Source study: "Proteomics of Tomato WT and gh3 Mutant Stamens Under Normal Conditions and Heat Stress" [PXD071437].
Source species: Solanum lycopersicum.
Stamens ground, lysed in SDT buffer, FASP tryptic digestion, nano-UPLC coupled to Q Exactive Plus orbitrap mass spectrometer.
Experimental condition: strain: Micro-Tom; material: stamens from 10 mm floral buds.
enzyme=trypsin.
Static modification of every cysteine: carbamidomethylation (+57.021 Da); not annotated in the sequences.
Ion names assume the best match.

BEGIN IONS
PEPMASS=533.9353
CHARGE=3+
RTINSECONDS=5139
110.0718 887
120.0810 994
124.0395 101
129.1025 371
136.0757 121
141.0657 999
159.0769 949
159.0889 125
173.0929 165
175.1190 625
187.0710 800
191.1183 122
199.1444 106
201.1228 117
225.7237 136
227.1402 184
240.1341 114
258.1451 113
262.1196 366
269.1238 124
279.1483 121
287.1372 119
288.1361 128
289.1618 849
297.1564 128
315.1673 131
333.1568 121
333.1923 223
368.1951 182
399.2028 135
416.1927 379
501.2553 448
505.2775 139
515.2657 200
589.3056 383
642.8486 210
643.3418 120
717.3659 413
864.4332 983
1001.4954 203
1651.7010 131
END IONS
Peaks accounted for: y1 +R (175.12); y4 +WLD (589.31); y5 +Q (717.37); y6 +F (864.43); y7 +H (1001.50); y7²⁺ (501.26); y10²⁺ +GLL (642.85); b2 +GE (187.07); a2 (159.08); imm H (110.07); imm F (120.08); imm W (159.09)
First choice: GEEGLLHFQWLDR
Chance of being right: 0.99
Modified residues: none; Elemental formula: C73H106N20O21; Matched intensity: 53%; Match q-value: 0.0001; Precursor neutral mass: 1598.784 Da; Residues the ladder does not order: G1-E2, G4-L6, W10-D12